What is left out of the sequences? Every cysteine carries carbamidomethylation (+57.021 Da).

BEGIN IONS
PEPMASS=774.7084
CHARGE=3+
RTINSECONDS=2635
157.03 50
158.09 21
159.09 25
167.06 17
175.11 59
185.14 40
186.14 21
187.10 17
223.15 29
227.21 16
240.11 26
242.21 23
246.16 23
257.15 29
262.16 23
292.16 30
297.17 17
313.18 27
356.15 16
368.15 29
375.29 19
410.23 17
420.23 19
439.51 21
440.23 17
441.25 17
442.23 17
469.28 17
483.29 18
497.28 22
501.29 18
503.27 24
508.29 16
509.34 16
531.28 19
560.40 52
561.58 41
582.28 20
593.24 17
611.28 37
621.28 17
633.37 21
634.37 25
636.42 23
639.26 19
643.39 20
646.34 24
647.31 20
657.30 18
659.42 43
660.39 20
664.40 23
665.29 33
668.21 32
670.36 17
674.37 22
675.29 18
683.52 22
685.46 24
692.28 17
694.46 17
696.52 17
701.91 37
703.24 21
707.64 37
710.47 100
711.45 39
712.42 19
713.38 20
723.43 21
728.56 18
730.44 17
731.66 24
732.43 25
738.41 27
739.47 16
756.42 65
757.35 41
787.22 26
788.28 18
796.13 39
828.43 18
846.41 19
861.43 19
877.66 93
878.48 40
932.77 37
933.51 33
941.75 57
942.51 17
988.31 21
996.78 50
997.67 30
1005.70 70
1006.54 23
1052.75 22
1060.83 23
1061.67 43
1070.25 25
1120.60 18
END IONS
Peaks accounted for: {"y1": 175.11, "y5": 634.37, "y10²⁺": 611.28, "y11²⁺": 668.21, "y13²⁺": 796.13, "y14²⁺": 877.66, "y15²⁺": 941.75, "y16²⁺": 1005.70, "b2": 185.14, "b3": 313.18, "b11²⁺": 665.29, "a2 or y1-H2O": 157.03}
Sequence: ALQQQYQQLVEDEDRSSER - very high
Chemical formula: C95H152N30O38
Calculated monoisotopic mass: 2321.0884 Da
Precursor mass error: +6.4 ppm
Cleavages seen: 10 of 18
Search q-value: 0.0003
Residues whose order the peaks leave open: A1-L2, V10-E11, D12-D14, R15-E18

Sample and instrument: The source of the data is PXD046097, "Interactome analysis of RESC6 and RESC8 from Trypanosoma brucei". This one is from Trypanosoma brucei. The study asks how the organizer protein RESC14 shapes protein interactions within the RNA editing substrate binding complex in Trypanosoma brucei mitochondria. RESC6 and RESC8 were TurboID-tagged in a RESC14 RNAi background, biotinylated mitochondrial proteins were pulled down with streptavidin, and the parental 29-13 cells served as the negative control. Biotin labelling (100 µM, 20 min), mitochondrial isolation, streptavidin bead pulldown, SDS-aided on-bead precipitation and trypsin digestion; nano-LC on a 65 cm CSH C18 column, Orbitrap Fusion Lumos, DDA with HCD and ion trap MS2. Sample conditions: strain: procyclic form 29-13; material: mitochondrial extract; extract: streptavidin pulldown of biotinylated proteins; genotype: RESC8-TurboID, RESC14 RNAi. The peptides come from proteins digested with trypsin. Fragment spectra were generated by HCD and measured on Orbitrap Fusion Lumos. Low-resolution MS/MS; allow 0.5 m/z on fragment masses.